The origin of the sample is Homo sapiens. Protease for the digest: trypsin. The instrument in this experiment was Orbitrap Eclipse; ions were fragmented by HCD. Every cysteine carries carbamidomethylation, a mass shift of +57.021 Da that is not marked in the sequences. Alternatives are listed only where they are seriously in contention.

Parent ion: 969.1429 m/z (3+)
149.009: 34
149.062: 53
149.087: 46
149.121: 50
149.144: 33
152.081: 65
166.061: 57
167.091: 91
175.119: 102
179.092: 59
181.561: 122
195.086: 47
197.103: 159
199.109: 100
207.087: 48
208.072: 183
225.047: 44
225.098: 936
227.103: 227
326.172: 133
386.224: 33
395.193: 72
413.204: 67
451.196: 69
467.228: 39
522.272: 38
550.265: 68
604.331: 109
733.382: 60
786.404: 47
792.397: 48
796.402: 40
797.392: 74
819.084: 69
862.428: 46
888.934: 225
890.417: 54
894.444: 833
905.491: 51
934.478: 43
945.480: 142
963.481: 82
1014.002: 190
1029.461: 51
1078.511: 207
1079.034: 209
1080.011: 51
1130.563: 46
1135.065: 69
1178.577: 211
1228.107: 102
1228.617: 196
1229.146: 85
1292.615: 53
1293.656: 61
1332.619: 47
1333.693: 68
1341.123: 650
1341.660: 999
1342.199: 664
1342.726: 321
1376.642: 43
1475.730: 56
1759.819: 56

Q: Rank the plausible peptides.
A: SHPEVSIEHLGQVVQCSREEGLVCR
How sure: near certain, 99%

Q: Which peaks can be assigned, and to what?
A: 175.119 y1+, 197.103 a2+, 207.087 b2-H2O+, 225.098 b2+, 326.172 int. PEV, 413.204 int. PEVS, 451.196 b4+, 467.228 int. SIEH, 522.272 a5+, 550.265 b5+, 604.331 y5+, 796.402 y13++, 888.934 y15++, 894.444 y23+++, 945.480 y16++, 963.481 p-NH3+++, 1014.002 y17++, 1078.511 y18++, 1135.065 y19++, 1178.577 y20++, 1228.107 y21++, 1228.617 y21++ isotope, 1292.615 y22++, 1759.819 y15-NH3+